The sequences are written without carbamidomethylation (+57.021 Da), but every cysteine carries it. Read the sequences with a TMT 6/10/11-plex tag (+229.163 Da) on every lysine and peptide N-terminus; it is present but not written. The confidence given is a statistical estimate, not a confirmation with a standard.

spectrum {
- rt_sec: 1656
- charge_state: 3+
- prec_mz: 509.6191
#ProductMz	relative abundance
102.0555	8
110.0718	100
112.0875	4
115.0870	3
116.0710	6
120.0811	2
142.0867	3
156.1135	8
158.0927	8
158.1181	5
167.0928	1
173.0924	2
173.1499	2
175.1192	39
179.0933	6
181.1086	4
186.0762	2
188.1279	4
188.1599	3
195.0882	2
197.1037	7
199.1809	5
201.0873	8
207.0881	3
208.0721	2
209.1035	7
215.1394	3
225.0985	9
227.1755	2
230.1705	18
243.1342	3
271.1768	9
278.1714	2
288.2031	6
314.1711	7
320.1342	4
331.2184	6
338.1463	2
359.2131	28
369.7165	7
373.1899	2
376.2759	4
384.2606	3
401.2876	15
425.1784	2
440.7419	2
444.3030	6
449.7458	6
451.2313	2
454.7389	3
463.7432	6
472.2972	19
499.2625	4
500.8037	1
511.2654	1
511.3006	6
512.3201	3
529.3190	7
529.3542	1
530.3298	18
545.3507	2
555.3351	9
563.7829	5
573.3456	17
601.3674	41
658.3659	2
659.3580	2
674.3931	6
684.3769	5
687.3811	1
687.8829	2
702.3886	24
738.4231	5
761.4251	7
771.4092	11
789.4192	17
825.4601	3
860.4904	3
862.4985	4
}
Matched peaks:
ion	m/z
y(1) +R	175.1192
y(2) +I	288.2031
y(3) +I	401.2876
y(4) +E	530.3298
y(5) +A	601.3674
y(6) +H	738.4231
y(6) 2+	369.7165
y(7) +S	825.4601
b(1) +E	359.2131
b(2) +L	472.2972
b(3) +T	573.3456
b(4) +E	702.3886
b(5) +S	789.4192
b(6) 2+ +H	463.7432
b(7) 2+ +A	499.2625
b(8) 2+ +E	563.7829
y(1)-NH3	158.0927
y(2)-NH3	271.1768
y(3)-NH3	384.2606
y(4)-H2O	512.3201
b(3)-H2O	555.3351
b(4)-H2O	684.3769
b(5)-H2O	771.4092
b(6)-H2O 2+	454.7389
a(1)	331.2184
a(2)	444.3030
a(3)	545.3507
a(4)	674.3931
a(5)	761.4251
int AE-CO	173.0924
int HA-CO	181.1086
int SH-CO	197.1037
int II-CO	199.1809
int AE	201.0873
int SH-H2O	207.0881
int HA	209.1035
int LT	215.1394
int SH	225.0985
int II	227.1755
int EI	243.1342
int AEI	314.1711
int HAE-H2O	320.1342
int HAE	338.1463
int ESHA	425.1784
int HAEI	451.2313
imm(E)	102.0555
imm(H)	110.0718
imm(R-NH3)	112.0875
cleaved tag	230.1705
Leading candidate: ELTESHAEIIR, very high
Mass error: +3.4 ppm
Bond coverage: 10 of 10
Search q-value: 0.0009
Organism: Mus musculus
Measured neutral mass: 1525.835 Da
Residues the ladder does not order: none

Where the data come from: Species of origin: Mus musculus. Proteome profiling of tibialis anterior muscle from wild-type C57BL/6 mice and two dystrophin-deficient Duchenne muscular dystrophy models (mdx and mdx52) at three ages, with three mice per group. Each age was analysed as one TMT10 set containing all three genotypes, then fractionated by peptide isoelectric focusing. Sample conditions: strain: C57BL/6 background; material: tibialis anterior muscle; health: mixed: healthy and Duchenne muscular dystrophy models; time: 80 weeks of age; multiplexed genotypes: wild type, mdx, mdx52 (3 mice each); fraction: IEF fraction 58. The digesting enzyme was trypsin. The fragmentation method was HCD, and the measurements were made on Q Exactive.